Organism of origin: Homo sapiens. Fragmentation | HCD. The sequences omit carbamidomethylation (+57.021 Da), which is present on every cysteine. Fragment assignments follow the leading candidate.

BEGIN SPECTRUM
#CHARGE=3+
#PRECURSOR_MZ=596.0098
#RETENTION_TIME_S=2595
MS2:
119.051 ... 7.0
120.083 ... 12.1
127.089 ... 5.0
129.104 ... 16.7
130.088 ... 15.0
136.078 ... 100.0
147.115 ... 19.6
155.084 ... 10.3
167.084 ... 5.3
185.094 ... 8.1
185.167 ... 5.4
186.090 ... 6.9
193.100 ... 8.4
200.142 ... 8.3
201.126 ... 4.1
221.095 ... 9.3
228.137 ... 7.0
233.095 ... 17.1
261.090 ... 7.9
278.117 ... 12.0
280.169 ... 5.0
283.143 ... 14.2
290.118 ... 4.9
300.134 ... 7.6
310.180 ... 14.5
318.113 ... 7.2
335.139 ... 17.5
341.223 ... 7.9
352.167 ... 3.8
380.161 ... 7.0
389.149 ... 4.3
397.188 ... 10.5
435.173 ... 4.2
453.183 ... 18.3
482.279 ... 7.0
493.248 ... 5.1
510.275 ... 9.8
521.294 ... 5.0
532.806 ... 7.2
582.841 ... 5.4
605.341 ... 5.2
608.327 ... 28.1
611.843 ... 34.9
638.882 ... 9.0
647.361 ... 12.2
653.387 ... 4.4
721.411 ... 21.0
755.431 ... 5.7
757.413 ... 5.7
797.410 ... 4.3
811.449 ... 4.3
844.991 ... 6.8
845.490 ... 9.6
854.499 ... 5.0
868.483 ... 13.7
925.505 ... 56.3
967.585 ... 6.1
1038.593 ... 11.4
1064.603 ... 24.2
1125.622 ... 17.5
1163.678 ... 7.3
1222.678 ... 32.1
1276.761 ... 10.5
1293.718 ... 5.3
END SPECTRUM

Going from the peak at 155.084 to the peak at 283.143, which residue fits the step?
The distance between the peaks is 128.059, which fits the residue mass of glutamine (Q), 128.059.

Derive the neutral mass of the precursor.
Neutral mass: 1785.008 Da; formula: (m/z − 1.00728) × 3.

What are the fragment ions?
y1 = 147.115 | y2 = 310.180 | y7 = 811.449 | y9 = 1064.603 | y9(2+) = 532.806 | y10 = 1163.678 | y11 = 1276.761 | y11(2+) = 638.882 | y15(2+) = 844.991 | b2 = 155.084 | b3 = 283.143 | b4 = 397.188 | b5 = 510.275 | y1-H2O = 129.104 | y1-NH3 = 130.088 | b4-NH3 = 380.161 | b5-NH3 = 493.248 | a2 = 127.089 | a5 = 482.279 | internal GQN = 300.134 | internal NIL = 341.223 | immonium F = 120.083 | immonium Y = 136.078 | y15(2+)+i = 845.490

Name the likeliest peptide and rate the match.
PGQNILVPRPGFSLYK
Conf.: secure, 99%

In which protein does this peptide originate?
Tyrosine aminotransferase (TAT, P17735), residues 158 to 173.

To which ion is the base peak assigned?
Assignment for m/z 136.078: immonium Y, i.e. the immonium ion of tyrosine.